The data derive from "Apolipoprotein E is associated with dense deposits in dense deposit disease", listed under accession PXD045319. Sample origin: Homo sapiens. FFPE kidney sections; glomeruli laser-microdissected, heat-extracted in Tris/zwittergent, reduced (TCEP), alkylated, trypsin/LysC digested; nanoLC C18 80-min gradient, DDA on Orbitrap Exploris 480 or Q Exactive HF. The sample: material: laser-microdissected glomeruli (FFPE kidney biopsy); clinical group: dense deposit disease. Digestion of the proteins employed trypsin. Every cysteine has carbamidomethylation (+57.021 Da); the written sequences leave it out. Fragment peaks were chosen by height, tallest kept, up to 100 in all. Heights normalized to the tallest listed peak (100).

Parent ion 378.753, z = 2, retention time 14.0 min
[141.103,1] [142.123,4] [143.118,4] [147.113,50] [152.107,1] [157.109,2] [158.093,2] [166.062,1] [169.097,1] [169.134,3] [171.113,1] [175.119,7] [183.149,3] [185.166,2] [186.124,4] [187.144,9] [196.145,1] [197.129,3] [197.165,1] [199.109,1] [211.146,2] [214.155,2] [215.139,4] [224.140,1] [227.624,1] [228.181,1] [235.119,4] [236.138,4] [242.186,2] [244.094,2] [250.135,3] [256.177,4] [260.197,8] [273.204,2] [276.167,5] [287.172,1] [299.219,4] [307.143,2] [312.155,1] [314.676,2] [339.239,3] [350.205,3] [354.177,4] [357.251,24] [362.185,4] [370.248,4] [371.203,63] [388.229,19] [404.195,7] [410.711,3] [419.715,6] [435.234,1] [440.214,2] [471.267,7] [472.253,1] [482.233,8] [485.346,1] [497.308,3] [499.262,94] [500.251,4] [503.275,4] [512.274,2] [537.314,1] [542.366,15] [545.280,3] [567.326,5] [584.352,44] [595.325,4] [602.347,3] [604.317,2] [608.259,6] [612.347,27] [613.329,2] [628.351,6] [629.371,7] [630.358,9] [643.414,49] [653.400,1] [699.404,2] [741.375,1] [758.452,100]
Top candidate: ITGKPIK, probability 0.99
Monoisotopic mass: 755.4905 Da | Cleavages seen: 6 of 6 | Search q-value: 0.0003 | Observed mass: 755.491 Da | Residues the ladder does not order: none
Assigned peaks: 147.113 = y1, 187.144 = a2, 197.129 = b2-H2O, 215.139 = b2, 242.186 = y2-H2O, 260.197 = y2, 287.172 = int TGK, 339.239 = y3-H2O, 357.251 = y3, 485.346 = y4, 497.308 = b5, 542.366 = y5, 643.414 = y6